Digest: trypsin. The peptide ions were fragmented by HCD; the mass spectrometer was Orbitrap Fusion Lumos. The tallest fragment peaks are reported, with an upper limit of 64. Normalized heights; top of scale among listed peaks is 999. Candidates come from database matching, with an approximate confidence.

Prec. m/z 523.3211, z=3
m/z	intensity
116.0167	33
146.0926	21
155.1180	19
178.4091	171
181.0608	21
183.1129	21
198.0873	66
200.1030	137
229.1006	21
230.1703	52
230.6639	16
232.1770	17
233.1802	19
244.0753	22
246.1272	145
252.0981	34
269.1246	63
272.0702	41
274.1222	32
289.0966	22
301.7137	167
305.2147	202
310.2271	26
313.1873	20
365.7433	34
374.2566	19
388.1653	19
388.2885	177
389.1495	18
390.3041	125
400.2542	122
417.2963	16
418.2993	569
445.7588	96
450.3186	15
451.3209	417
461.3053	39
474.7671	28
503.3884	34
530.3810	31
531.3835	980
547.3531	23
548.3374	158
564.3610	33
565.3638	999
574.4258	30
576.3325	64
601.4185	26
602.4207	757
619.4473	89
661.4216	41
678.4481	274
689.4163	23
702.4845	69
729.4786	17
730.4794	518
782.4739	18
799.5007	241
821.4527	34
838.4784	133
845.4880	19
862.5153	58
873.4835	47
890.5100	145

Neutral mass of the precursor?
Neutral mass = 3 × (m/z − 1.00728) = 1566.941 Da.

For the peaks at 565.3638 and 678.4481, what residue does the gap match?
They sit 113.0843 apart, and that matches leucine or isoleucine (L/I) (residue mass 113.0841).

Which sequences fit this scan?
(tmtpro)-IIAQC(cam)LNK(tmtpro)
Estimated probability: 0.99

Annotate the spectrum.
451.3209 = y1, 565.3638 = y2, 678.4481 = y3, 838.4784 = y4, 418.2993 = b1, 531.3835 = b2, 602.4207 = b3, 730.4794 = b4, 890.5100 = b5, 547.3531 = y2-H2O, 548.3374 = y2-NH3, 661.4216 = y3-NH3, 821.4527 = y4-NH3, 873.4835 = b5-NH3, 390.3041 = a1, 503.3884 = a2, 574.4258 = a3, 702.4845 = a4, 862.5153 = a5, 200.1030 = int(AQ), 246.1272 = int(C(cam)L-CO), 274.1222 = int(C(cam)L), 289.0966 = int(QC(cam)), 313.1873 = int(IAQ), 388.1653 = int(C(cam)LN), 305.2147 = tag ion

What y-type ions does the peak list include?
y1, y2, y3 and y4.